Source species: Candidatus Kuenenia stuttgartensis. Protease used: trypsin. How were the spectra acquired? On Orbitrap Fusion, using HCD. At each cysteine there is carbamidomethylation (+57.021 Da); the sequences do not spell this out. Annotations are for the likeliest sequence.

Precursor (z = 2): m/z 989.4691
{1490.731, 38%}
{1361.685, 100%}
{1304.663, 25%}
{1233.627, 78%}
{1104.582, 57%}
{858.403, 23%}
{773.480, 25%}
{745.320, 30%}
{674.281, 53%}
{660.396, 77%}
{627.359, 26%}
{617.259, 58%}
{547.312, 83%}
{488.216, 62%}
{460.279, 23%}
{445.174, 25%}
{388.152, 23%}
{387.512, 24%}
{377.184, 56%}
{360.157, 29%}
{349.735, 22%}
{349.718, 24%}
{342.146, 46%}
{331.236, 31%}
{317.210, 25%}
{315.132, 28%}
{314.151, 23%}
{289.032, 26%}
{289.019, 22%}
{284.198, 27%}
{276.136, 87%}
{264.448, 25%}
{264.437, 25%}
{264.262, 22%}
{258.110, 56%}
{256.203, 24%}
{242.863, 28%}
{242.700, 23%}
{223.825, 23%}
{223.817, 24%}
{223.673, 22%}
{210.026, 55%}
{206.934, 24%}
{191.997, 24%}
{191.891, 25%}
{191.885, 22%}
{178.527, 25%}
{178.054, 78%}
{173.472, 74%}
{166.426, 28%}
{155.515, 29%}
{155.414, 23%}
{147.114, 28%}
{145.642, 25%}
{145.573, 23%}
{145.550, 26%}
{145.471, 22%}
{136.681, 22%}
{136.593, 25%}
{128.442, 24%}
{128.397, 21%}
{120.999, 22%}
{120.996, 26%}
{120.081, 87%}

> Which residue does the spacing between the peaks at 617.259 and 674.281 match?
The observed gap, 57.022, agrees with the residue mass of glycine (G), 57.021.

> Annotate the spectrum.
{"y13": 1361.685, "internal-FQ": 276.136, "imm(F)": 120.081, "y5": 547.312, "y11": 1233.627, "y6": 660.396, "b4": 488.216, "b5": 617.259, "y10": 1104.582, "internal-QE": 258.110, "internal-TFQ": 377.184, "b6": 674.281, "b3-18": 342.146, "y14": 1490.731, "y3": 331.236, "b7": 745.320, "b3": 360.157, "internal-QEG": 315.132, "y1": 147.114, "y7": 773.480, "y12": 1304.663, "y4": 460.279}

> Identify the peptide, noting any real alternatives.
(pyro)-QTFQEGAEDSEILSEAIK
ID confidence: 99%
Other candidates: n/a

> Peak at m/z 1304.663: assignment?
m/z 1304.663 represents y12, namely the last 12 residues (AEDSEILSEAIK), charge 1+.

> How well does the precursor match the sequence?
By calculation the m/z is 989.4680, which means an error of +1.1 ppm.

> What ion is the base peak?
The ion y13 gives the peak at m/z 1361.685; it corresponds to the last 13 residues (GAEDSEILSEAIK), charge 1+.

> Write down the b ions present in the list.
b3, b4, b5, b6 and b7.